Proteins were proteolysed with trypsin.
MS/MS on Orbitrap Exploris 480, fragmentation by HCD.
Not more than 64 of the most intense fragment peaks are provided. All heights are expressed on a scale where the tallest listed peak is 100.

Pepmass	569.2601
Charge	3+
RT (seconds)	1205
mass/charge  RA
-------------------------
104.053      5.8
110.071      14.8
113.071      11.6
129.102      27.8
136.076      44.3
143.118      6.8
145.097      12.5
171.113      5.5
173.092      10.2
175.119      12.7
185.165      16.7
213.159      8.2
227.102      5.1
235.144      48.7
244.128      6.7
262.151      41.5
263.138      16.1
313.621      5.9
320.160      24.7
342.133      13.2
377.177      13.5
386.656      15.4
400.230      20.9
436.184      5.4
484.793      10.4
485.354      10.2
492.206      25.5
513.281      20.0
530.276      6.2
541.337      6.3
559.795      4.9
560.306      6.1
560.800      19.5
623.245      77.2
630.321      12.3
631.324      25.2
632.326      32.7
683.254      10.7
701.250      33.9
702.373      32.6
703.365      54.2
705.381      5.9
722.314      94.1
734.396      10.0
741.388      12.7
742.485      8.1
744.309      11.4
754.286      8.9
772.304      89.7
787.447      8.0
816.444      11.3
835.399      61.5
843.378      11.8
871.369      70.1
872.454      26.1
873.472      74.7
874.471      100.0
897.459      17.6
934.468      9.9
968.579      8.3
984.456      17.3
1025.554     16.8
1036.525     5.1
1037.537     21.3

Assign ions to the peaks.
[(175.12, "y1"), (262.15, "y2"), (377.18, "y3"), (492.21, "y4"), (623.25, "y5"), (722.31, "y6"), (835.40, "y7"), (934.47, "y8"), (772.30, "b9"), (386.66, "b9^2"), (871.37, "b10"), (984.46, "b11"), (313.62, "b7-H2O^2"), (683.25, "b8-H2O"), (342.13, "b8-H2O^2"), (744.31, "a9"), (843.38, "a10"), (143.12, "int. AV-CO"), (171.11, "int. AV"), (185.17, "int. VI-CO"), (213.16, "int. VI"), (104.05, "M immonium"), (110.07, "H immonium")]

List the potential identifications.
HGSMSGSGAVIVMDDSR (0.99)